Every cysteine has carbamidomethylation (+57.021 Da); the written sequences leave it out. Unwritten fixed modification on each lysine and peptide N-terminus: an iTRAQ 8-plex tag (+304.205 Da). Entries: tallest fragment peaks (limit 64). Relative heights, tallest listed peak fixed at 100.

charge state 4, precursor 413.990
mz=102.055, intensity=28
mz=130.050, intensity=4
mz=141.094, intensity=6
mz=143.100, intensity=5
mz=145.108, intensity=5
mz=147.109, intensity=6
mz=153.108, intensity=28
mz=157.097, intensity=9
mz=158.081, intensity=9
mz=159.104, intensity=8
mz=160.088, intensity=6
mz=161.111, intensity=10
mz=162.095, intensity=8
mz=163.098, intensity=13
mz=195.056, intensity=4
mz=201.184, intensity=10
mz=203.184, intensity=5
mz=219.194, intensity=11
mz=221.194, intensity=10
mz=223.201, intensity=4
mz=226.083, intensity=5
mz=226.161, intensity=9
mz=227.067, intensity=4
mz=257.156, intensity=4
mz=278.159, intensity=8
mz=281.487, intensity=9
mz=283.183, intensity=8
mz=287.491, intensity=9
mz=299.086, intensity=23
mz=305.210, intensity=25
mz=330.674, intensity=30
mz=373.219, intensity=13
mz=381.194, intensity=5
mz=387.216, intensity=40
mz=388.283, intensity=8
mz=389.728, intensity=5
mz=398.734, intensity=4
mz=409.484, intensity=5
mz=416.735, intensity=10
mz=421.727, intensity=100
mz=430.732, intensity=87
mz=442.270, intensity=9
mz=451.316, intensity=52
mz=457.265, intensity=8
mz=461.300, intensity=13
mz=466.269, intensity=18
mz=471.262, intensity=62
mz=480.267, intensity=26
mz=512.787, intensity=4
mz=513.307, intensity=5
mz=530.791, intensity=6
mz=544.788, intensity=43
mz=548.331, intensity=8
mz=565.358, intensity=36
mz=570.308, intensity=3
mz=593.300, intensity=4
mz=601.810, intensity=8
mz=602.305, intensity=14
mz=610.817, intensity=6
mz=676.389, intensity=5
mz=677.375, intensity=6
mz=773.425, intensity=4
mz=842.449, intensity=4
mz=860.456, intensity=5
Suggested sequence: HAM[+15.9949]LSVENK
How sure: fairly confident
Modified residues: oxidation on M3
Calculated mass: 1651.9177 Da
Bonds covered: 8 of 8
Observed mass: 1651.931 Da
Peak assignments:
mz,ion
102.055,E immonium
226.161,y1²⁺
257.156,b2²⁺
283.183,y2²⁺
305.210,intact tag
330.674,b3²⁺
387.216,b4²⁺
409.484,prec-H2O⁴⁺
421.727,b5-H2O²⁺
430.732,b5²⁺
442.270,b1
451.316,y1
471.262,b6-H2O²⁺
480.267,b6²⁺
513.307,b2
544.788,b7²⁺
548.331,y2-NH3
565.358,y2
593.300,b8-NH3²⁺
601.810,b8²⁺
676.389,y3-H2O
677.375,y3-NH3
773.425,b4
842.449,b5-H2O
860.456,b5

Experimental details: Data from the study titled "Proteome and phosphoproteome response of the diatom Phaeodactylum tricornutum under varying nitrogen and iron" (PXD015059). Sample species: Phaeodactylum tricornutum. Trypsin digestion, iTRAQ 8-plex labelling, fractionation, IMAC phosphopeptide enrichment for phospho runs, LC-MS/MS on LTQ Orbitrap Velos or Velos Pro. Sample details: material: cells. The digesting enzyme was trypsin. Spectrometer: LTQ Orbitrap Velos.